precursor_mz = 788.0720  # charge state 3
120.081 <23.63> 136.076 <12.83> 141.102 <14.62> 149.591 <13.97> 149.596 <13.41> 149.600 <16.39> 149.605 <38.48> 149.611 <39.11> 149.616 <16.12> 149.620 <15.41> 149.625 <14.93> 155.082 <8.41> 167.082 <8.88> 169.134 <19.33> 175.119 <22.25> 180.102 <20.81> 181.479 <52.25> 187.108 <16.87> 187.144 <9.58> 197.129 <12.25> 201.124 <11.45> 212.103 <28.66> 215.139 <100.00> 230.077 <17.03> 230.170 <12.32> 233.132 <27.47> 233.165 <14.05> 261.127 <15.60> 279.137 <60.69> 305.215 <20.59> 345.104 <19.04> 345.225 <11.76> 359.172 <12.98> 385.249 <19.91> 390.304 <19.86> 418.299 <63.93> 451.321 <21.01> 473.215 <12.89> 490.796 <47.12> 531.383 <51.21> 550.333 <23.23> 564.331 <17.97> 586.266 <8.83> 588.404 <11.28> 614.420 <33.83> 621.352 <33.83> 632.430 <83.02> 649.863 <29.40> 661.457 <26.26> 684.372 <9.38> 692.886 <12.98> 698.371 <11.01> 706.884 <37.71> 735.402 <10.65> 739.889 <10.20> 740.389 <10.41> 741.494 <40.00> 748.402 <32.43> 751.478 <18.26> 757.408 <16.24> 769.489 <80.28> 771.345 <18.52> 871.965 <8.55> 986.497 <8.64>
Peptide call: [+304.2071]-IITHPNFNGNTLDNDIM[+15.9949]L (very high)
PTMs: a TMTpro tag on the N-terminus and oxidation on M17
Elemental formula: C97[13C]7H165N25[15N]2O33S
Monoisotopic mass: 2361.1959 Da
Source protein: Trypsin (P00761)
Fragment annotation: 215.139 is y(2)-CH4SO | 632.430 is b(3) | 769.489 is b(4) | 418.299 is b(1) | 279.137 is y(2) | 531.383 is b(2) | 490.796 is b(6)^2+ | 741.494 is a(4) | 706.884 is b(10)^2+ | 614.420 is b(3)-H2O | 621.352 is b(8)^2+ | 748.402 is b(11)-H2O^2+ | 649.863 is b(9)^2+ | 212.103 is internal-PN | 120.081 is immonium F | 305.215 is tag ion | 385.249 is b(4)^2+ | 390.304 is a(1) | 345.104 is internal-DND | 751.478 is b(4)-H2O | 564.331 is b(7)^2+ | 230.077 is internal-DN | 757.408 is b(11)^2+ | 261.127 is y(2)-H2O | 359.172 is internal-PNF | 473.215 is internal-PNFN | 698.371 is b(10)-NH3^2+

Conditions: Species in the dataset: Homo sapiens and Mus musculus. Recorded for this sample: run type: fraction series; material: hippocampus; tmt channels: wild type and Crbn knockout mice (4 each); fraction: 10. The protein sample was treated with trypsin for digestion. Fragment spectra were generated by HCD and measured on Orbitrap Eclipse.